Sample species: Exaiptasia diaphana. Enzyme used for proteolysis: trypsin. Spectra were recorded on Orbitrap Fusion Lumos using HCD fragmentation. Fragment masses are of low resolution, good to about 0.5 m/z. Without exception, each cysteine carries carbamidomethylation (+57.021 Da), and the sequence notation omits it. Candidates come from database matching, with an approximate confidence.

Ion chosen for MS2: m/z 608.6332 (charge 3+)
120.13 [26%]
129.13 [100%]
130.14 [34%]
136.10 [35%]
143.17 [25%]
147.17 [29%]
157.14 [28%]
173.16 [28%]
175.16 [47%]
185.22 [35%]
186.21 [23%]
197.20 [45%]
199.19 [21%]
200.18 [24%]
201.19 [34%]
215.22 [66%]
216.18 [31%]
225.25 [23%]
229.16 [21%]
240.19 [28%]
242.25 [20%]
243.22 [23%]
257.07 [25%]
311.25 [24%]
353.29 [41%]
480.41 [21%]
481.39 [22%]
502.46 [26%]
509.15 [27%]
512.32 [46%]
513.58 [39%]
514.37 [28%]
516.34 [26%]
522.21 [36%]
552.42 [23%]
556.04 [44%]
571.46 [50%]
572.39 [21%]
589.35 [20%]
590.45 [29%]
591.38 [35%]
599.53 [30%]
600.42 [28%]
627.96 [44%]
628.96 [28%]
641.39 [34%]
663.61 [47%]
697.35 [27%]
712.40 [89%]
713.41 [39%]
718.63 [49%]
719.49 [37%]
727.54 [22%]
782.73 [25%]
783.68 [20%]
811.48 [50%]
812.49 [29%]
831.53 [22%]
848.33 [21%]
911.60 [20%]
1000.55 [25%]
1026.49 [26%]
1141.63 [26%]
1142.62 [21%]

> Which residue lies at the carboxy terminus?
Arginine, R.

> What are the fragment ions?
175.16 (y1), 512.32 (y4), 641.39 (y5), 712.40 (y6), 811.48 (y7), 1026.49 (y9), 513.58 (y9^2), 1141.63 (y10), 571.46 (y10^2), 627.96 (y11^2), 663.61 (y12^2), 727.54 (y13^2), 848.33 (y15^2), 243.22 (b2), 157.14 (y1-18), 225.25 (b2-18), 481.39 (b4-18), 552.42 (b5-18), 215.22 (a2), 713.41 (y6 M+1), 812.49 (y7 M+1), 1142.62 (y10 M+1)

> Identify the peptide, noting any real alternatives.
ELQQALDSQVAEHAER 99%

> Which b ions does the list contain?
b2.

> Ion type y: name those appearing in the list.
y1, y4, y5, y6, y7, y9, y10, y11, y12, y13 and y15.

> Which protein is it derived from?
Uncharacterized protein (A0A913WWE5), residues 2274 to 2289.